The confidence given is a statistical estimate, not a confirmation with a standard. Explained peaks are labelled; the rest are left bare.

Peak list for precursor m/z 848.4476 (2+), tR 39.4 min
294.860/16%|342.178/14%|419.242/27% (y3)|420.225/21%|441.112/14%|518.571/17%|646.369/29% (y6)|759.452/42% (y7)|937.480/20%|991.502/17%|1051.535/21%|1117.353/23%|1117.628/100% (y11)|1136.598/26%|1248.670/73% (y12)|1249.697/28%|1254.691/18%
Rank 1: ATAGFMGSTLLGGLPFR (fairly high, 90%)
Modifications: none
Theoretical neutral mass: 1694.8814 Da
Precursor mass error: -0.5 ppm
Cleavages seen: 5 of 16
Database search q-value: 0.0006
Taxon: Myxococcus xanthus
Stretches of unproven order: A1-F5, G7-L10, G12-L14, P15-R17

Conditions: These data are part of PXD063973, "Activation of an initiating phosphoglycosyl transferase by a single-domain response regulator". The sample comes from Myxococcus xanthus DK 1622. Recorded for this sample: strain: DK1622 background; material: cells. The digesting enzyme was trypsin. Setup: Orbitrap Exploris 480, HCD.